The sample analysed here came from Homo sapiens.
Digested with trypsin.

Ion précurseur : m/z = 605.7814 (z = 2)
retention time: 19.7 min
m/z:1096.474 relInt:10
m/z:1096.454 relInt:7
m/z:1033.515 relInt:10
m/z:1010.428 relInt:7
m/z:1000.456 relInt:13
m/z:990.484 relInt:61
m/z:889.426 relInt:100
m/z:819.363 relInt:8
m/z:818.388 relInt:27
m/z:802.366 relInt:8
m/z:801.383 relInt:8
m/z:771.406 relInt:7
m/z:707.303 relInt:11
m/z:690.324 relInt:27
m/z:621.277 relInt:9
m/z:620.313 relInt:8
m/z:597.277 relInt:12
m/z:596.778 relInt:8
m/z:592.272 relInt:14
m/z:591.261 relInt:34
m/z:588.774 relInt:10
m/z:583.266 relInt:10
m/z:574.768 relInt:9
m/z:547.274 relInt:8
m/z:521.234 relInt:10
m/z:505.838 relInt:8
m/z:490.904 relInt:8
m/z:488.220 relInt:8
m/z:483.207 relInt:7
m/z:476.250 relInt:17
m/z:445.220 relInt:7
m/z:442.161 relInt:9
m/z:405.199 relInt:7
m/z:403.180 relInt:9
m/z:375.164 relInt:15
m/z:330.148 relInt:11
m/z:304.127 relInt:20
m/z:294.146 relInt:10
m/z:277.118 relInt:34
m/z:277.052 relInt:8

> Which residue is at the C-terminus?
That is lysine (K).

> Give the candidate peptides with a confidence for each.
[Carbamidomethyl]-YTAQVDAEEK [85%]

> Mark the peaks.
y3 at 405.199, y5 at 591.261, y6 at 690.324, y7 at 818.388, y8 at 889.426, y8 2+ at 445.220, y9 at 990.484, b4 at 521.234, b5 at 620.313, b2-H2O at 304.127, b3-H2O at 375.164, a2 at 294.146, p-H2O 2+ at 596.778, p-NH3 2+ at 597.277

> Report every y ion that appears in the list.
y3, y5, y6, y7, y8 and y9.

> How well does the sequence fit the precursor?
Taking 605.7829 as the calculated m/z, the error equals -2.6 ppm.

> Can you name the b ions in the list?
b4 and b5.

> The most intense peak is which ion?
The peak at m/z 889.426 is the ion y8, which here means the last 8 residues (AQVDAEEK), charge 1+.